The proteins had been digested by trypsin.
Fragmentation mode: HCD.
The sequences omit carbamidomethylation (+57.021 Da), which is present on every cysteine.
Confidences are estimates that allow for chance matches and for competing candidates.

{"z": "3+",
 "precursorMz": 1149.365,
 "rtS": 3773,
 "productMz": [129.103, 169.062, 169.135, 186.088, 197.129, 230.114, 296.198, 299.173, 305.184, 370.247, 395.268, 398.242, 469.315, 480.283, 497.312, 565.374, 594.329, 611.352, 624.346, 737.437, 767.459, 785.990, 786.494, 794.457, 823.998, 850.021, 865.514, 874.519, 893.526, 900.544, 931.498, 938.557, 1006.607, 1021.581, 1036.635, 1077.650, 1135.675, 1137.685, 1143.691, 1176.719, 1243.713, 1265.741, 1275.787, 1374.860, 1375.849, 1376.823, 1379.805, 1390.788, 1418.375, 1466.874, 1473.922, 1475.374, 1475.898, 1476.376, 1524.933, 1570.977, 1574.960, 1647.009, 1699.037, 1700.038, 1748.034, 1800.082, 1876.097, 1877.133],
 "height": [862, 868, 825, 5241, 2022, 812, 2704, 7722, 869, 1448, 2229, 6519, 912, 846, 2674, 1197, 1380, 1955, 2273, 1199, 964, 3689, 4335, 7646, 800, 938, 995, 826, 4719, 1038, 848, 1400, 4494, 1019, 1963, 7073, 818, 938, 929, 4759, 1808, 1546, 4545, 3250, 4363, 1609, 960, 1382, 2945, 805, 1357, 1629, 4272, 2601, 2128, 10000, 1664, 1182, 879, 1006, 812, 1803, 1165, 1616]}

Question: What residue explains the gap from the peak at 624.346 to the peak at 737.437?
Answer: A difference of 113.091 is observed; it matches leucine or isoleucine (L/I), residue mass 113.084.

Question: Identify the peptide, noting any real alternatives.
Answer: GQLVVNPEALKILSAITQPVVVVAIVGLYRTGK 99%

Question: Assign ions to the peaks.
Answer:
- y_1-H2O+, 129.103
- b_2-NH3+, 169.062
- internal PV-CO, 169.135
- b_2+, 186.088
- internal PV, 197.129
- internal TQ, 230.114
- internal PVV, 296.198
- b_3+, 299.173
- y_3+, 305.184
- a_4+, 370.247
- internal PVVV, 395.268
- b_4+, 398.242
- a_5+, 469.315
- b_5-NH3+, 480.283
- b_5+, 497.312
- internal PVVVVA, 565.374
- b_6-NH3+, 594.329
- b_6+, 611.352
- y_5+, 624.346
- y_6+, 737.437
- b_15++, 767.459
- y_15++, 785.990
- y_15++ M+1, 786.494
- y_7+, 794.457
- b_16++, 823.998
- y_16++, 850.021
- b_17-H2O++, 865.514
- b_17++, 874.519
- y_8+, 893.526
- y_17++, 900.544
- b_18++, 938.557
- y_9+, 1006.607
- b_10+, 1021.581
- y_10+, 1077.650
- b_22++, 1135.675
- p-NH3+++, 1143.691
- y_11+, 1176.719
- y_12+, 1275.787
- y_13+, 1374.860
- b_13+, 1375.849
- y_27++, 1418.375
- y_28-NH3++, 1466.874
- y_14+, 1473.922
- y_28++, 1475.374
- y_29++, 1524.933
- y_15+, 1570.977
- b_16+, 1647.009
- y_16+, 1699.037
- y_16+ M+1, 1700.038
- b_17+, 1748.034
- y_17+, 1800.082
- b_18+, 1876.097

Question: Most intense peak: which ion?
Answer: At m/z 1570.977: y_15+, corresponding to the last 15 residues (PVVVVAIVGLYRTGK), charge 1+.